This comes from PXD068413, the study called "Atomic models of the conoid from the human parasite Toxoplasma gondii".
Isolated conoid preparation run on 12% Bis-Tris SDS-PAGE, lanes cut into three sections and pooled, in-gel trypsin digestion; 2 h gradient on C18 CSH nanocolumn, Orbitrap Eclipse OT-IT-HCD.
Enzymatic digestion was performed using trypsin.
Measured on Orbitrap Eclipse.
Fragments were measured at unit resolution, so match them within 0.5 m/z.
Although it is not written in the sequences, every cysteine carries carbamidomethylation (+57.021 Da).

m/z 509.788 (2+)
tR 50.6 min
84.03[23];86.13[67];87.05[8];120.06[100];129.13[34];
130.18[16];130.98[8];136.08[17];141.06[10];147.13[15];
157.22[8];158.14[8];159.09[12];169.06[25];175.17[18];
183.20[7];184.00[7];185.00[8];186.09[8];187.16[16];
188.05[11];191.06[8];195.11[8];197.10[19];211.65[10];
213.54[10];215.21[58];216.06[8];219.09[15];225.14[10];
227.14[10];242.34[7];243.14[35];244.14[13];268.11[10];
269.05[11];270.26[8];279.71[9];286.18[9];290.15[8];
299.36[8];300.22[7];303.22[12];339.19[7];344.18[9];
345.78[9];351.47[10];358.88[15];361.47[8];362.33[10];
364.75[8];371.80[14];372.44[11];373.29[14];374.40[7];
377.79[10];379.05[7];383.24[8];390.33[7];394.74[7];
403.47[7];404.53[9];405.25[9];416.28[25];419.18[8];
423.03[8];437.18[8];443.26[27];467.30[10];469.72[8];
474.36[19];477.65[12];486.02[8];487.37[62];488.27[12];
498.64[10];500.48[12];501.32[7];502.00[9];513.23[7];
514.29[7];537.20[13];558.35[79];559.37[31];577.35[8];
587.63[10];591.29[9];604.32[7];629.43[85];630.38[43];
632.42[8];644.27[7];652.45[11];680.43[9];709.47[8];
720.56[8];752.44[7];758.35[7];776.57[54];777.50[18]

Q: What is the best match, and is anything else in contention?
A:
- ELFAAAIQR	very high

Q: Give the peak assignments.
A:
mz,ion
86.13,immonium L/I
120.06,immonium F
157.22,y1-H2O
158.14,y1-NH3
175.17,y1
215.21,a2
225.14,b2-H2O
243.14,b2
279.71,y5++
286.18,y2-NH3
303.22,y2
362.33,a3
390.33,b3
416.28,y3
443.26,b4-H2O
487.37,y4
488.27,y4 13C
514.29,b5-H2O
558.35,y5
559.37,y5 13C
629.43,y6
630.38,y6 13C
776.57,y7
777.50,y7 13C